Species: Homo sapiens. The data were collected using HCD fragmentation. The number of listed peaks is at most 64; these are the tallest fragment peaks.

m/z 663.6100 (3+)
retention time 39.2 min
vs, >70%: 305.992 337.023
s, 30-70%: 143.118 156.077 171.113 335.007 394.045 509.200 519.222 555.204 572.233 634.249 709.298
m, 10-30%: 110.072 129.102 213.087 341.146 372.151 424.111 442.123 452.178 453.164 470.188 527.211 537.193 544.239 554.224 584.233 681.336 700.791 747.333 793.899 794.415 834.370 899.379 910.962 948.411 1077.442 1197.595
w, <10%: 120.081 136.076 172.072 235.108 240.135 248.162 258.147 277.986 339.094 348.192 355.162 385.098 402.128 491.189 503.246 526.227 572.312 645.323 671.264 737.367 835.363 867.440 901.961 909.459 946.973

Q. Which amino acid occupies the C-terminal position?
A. The residue is histidine (H).

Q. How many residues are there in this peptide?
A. Residues: 18.

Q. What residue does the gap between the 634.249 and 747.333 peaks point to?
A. The observed gap, 113.084, agrees with the residue mass of leucine or isoleucine (L/I), 113.084.

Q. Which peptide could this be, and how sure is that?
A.
* GNDDGIPDQENSLDFSEH (99%)

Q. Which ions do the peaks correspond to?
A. 110.072 is H immonium | 120.081 is F immonium | 156.077 is y1 | 172.072 is b2 | 341.146 is int PDQ | 372.151 is y3 | 385.098 is b4-NH3 | 402.128 is b4 | 442.123 is b5-NH3 | 470.188 is int PDQE | 519.222 is y4 | 544.239 is a6 | 554.224 is b6-H2O | 555.204 is b6-NH3 | 572.233 is b6 | 584.233 is int PDQEN | 634.249 is y5 | 671.264 is int PDQENS | 700.791 is y12-NH3^2 | 709.298 is y12^2 | 747.333 is y6 | 834.370 is y7 | 948.411 is y8 | 1077.442 is y9

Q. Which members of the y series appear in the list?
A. y1, y3, y4, y5, y6, y7, y8, y9 and y12.

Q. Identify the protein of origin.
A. Ankyrin repeat domain-containing protein 49 (ANKRD49, Q8WVL7), residues 6 to 23.

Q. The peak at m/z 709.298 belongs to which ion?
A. m/z 709.298, ion y12^2, the last 12 residues (PDQENSLDFSEH), charge 2+.

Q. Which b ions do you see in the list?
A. b2, b4 and b6.